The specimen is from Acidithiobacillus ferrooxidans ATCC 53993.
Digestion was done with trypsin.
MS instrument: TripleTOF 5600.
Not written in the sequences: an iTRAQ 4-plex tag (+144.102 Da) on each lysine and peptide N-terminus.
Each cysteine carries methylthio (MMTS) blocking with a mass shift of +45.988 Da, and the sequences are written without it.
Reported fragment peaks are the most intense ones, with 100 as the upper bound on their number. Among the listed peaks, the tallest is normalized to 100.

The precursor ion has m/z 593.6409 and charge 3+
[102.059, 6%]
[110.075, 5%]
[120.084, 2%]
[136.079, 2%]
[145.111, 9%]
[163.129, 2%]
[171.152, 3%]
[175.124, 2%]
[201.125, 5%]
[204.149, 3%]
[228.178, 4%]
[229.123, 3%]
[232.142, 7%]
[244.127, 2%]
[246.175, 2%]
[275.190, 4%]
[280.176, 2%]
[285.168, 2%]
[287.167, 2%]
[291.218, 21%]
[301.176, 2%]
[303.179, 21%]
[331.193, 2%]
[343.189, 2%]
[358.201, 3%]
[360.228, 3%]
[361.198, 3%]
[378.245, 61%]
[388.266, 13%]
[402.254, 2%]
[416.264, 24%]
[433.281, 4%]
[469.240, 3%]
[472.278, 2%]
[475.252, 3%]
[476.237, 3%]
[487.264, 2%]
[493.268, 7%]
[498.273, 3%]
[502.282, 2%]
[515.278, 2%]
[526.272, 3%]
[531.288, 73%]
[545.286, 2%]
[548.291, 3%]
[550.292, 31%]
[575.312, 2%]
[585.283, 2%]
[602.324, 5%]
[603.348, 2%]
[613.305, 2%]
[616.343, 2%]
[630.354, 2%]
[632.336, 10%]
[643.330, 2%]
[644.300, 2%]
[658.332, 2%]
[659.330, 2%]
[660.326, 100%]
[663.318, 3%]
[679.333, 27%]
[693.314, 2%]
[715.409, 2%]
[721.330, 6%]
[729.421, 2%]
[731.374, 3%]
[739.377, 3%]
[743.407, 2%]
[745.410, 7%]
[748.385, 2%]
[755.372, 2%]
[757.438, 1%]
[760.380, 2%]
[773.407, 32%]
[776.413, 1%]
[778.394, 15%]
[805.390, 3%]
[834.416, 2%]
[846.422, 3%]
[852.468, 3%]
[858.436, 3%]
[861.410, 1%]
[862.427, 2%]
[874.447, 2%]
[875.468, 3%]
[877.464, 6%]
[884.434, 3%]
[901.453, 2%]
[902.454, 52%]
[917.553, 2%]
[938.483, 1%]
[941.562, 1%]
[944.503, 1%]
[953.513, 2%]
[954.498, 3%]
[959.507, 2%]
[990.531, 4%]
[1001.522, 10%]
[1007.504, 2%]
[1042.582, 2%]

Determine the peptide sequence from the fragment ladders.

Precursor (3+) at m/z 593.6409: neutral mass 1777.901 Da.

With water plus a proton (19.018) as the starting point, the y ladder from the C-terminus reads:
y1 291.218: +272.200 = K(+144.10)
y2 378.245: +87.027 = S
y3 493.268: +115.023 = D
y4 550.292: +57.024 = G
y5 679.333: +129.041 = E
y6 778.394: +99.061 = V
y7 877.464: +99.070 = V
The whole peptide (MH+) lies 901.44 above the last y ion, matching an open gap

b series, N-terminal end first, starting from the mass of a proton (1.007):
b1 232.142: +231.135 = S with the terminal +144.10
b2 303.179: +71.037 = A
b3 416.264: +113.085 = L/I
b4 531.288: +115.024 = D
b5 660.326: +129.038 = E
b6 773.407: +113.081 = L/I
b7 902.454: +129.047 = E
b8 1001.522: +99.068 = V

The peptide assignment is SAIDEIEVVEGDSK, for which the calculated mass is 1777.919 Da. The ladders do not distinguish L from I.

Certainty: very strong
Ions assigned:
660.326: b5
531.288: b4
378.245: y2
902.454: b7
773.407: b6
550.292: y4
679.333: y5
416.264: b3
303.179: b2
291.218: y1
778.394: y6
388.266: a3
1001.522: b8
632.336: a5
232.142: b1
493.268: y3
877.464: y7
204.149: a1
360.228: y2-H2O
884.434: b7-H2O
475.252: y3-H2O
476.237: y3-NH3
285.168: b2-H2O
760.380: y6-H2O